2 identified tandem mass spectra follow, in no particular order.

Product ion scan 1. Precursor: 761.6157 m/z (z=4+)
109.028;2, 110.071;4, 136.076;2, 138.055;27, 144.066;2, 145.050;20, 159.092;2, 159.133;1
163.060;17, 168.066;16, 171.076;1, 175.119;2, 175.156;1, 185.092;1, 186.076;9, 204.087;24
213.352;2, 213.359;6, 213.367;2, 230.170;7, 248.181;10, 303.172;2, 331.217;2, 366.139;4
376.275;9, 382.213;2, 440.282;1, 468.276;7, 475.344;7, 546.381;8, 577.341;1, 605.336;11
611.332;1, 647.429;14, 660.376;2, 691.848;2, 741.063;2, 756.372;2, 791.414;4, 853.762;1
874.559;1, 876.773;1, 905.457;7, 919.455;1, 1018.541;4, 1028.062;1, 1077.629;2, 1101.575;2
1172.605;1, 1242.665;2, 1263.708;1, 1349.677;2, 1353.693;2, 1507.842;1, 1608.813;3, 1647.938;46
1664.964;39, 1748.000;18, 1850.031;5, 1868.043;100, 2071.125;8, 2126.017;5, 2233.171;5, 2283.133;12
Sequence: (+229.16)-THHWN(+1378.48)ITAVK(+229.16) [90%]
Organism: Homo sapiens
Peak annotations: 376.28 y1 +K(+229.16); 475.34 y2 +V; 546.38 y3 +A; 647.43 y4 +T; 874.56 y6 +NI; 331.22 b1 +(+229.16)-T; 468.28 b2 +H; 605.34 b3 +H; 303.17 b3 2+; 791.41 b4 +W; 905.46 b5 +N; 1018.54 b6 +I; 1101.58 b7-H2O; 1172.61 b8-H2O; 440.28 a2; 577.34 a3; 138.06 ox HexNAc fragment; 144.07 ox HexNAc fragment; 168.07 ox HexNAc-2H2O; 186.08 ox HexNAc-H2O; 204.09 ox HexNAc; 366.14 ox HexHexNAc; 1664.96 Y0; 1868.04 Y1; 2071.13 Y2; 2233.17 Y3; 110.07 imm(H); 159.09 imm(W); 230.17 cleaved tag

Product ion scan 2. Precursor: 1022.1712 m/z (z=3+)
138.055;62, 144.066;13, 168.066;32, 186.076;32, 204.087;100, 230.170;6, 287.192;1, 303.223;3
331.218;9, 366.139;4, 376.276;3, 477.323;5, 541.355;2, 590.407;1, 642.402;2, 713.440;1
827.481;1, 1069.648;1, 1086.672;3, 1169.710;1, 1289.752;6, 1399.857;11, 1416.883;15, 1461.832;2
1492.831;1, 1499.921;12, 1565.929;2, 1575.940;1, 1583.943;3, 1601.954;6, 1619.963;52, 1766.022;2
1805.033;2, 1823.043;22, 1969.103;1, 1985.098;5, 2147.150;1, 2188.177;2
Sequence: (+229.16)-TPLTAN(+1647.61)ITK(+229.16) [90%]
Peak annotations: 376.28 y1 +K(+229.16); 477.32 y2 +T; 590.41 y3 +I; 1086.67 y8; 331.22 b1 +(+229.16)-T; 541.36 b3 +PL; 642.40 b4 +T; 713.44 b5 +A; 827.48 b6 +N; 287.19 y3-NH3 2+; 1069.65 y8-NH3; 303.22 a1; 138.06 ox HexNAc fragment; 144.07 ox HexNAc fragment; 168.07 ox HexNAc-2H2O; 186.08 ox HexNAc-H2O; 204.09 ox HexNAc; 366.14 ox HexHexNAc; 1416.88 Y0; 1619.96 Y1; 1766.02 Y1+Fuc; 1823.04 Y2; 1969.10 Y2+Fuc; 1985.10 Y3; 2147.15 Y4; 230.17 cleaved tag

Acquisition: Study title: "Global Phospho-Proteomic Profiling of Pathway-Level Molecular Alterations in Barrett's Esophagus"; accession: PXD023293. The sample was sourced from Homo sapiens. Sample details: material: esophageal biopsy; multiplexed: Barrett's esophagus, paired adjacent normal and non-Barrett's control biopsies. Cleaved with trypsin. The measurements were made on Q Exactive HF-X. Where isotope peaks gave a fragment's charge, it was converted to its singly charged m/z.